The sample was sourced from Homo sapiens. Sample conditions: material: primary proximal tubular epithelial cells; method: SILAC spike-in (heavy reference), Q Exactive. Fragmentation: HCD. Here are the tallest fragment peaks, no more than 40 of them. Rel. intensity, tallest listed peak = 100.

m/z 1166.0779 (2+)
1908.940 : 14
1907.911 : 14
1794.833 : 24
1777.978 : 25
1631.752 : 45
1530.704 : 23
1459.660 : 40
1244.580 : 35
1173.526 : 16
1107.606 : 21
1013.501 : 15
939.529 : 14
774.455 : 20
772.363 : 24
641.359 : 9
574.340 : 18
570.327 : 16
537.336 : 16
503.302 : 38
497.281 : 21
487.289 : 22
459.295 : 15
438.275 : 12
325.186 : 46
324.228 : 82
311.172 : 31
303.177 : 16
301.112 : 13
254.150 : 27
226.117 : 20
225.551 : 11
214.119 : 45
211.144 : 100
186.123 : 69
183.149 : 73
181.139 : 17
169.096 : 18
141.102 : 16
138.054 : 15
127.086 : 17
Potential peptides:
1) NVPILYTASQAC[Carbamidomethyl]LQHPDVAAY: secure, 99%
Modifications: carbamidomethylation on C12
Formula: C104H159N27O32S
Calculated mass: 2330.1365 Da
Precursor mass error: +2.0 ppm
Explained intensity: 46%
Protein match: Catenin alpha-1 (CTNNA1, P35221)
Species: Homo sapiens
Order not shown by the fragments: N1-V2, S9-Q10, L13-Q14, H15-D17, V18-Y21
Labelled peaks: 186.123 (a2), 214.119 (b2), 311.172 (b3), 324.228 (PIL internal), 487.289 (PILY internal), 537.336 (b5), 772.363 (y7), 1013.501 (y9), 1173.526 (y10), 1244.580 (y11), 1459.660 (y13), 1530.704 (y14), 1631.752 (y15), 1794.833 (y16), 1907.911 (y17), 1908.940 (b17)